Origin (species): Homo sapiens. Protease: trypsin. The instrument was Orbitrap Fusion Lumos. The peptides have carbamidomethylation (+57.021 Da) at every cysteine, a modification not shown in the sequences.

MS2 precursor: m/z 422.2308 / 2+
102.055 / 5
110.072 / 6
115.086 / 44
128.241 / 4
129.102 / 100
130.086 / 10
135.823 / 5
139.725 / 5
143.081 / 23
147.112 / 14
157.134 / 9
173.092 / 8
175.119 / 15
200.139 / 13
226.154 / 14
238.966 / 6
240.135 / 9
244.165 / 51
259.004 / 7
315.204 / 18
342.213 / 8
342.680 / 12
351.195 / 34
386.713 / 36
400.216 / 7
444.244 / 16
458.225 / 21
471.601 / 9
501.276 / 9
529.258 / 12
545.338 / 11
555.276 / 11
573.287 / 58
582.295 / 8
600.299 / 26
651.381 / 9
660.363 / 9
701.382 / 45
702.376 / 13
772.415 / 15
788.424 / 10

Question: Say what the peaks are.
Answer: 147.112 [y1 +K]; 244.165 [y2 +P]; 315.204 [y3 +A]; 444.244 [y4 +E]; 573.287 [y5 +E]; 701.382 [y6 +K]; 351.195 [y6++]; 772.415 [y7 +A]; 386.713 [y7++]; 143.081 [b2 +AA]; 400.216 [b4 +KE]; 529.258 [b5 +E]; 600.299 [b6 +A]; 129.102 [y1-H2O]; 130.086 [y1-NH3]; 226.154 [y2-H2O]; 555.276 [y5-H2O]; 342.680 [y6-NH3++]; 115.086 [a2]; 200.139 [int AK]; 458.225 [int AKEE]; 102.055 [imm E]

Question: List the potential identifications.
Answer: AAKEEAPK, 0.99

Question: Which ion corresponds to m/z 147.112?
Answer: The identity of the m/z 147.112 peak is y1: the last residue (K), charge 1+.

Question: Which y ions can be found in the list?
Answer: y1, y2, y3, y4, y5, y6 and y7.

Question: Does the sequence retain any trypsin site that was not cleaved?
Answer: 1, located after K3.

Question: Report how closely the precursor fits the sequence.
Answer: Calculated m/z: 422.2322; error: -3.2 ppm.